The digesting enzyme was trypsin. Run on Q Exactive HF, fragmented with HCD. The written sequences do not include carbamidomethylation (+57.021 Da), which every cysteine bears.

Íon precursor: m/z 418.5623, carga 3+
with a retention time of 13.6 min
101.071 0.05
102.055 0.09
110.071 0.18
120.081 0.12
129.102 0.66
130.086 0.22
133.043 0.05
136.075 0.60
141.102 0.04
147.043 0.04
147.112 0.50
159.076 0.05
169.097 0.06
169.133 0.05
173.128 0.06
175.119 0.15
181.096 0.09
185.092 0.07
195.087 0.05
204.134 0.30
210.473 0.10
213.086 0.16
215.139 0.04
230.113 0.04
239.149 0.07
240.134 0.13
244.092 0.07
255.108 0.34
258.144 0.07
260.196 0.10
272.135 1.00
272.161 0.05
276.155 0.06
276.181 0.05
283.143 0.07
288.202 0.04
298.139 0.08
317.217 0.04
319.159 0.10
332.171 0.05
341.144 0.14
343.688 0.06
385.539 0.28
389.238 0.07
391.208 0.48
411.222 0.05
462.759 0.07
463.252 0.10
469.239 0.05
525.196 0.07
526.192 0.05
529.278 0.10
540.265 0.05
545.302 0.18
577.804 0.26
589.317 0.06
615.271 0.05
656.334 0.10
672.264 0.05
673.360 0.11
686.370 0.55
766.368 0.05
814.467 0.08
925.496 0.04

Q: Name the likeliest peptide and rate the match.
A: VPDQKPAEIEK (99%)

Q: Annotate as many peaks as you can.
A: 147.112 y(1), 276.155 y(2), 389.238 y(3), 589.317 y(5), 686.370 y(6), 343.688 y(6)++, 814.467 y(7), 529.278 y(9)++, 577.804 y(10)++, 385.539 y(10)+++, 129.102 y(1)-H2O, 130.086 y(1)-NH3, 258.144 y(2)-H2O, 925.496 y(8)-NH3, 462.759 y(8)-H2O++, 463.252 y(8)-NH3++, 169.133 a(2), 298.139 PAE internal, 341.144 PDQ internal, 411.222 PAEI internal, 469.239 PDQK internal, 540.265 PAEIE internal, 101.071 immonium Q, 102.055 immonium E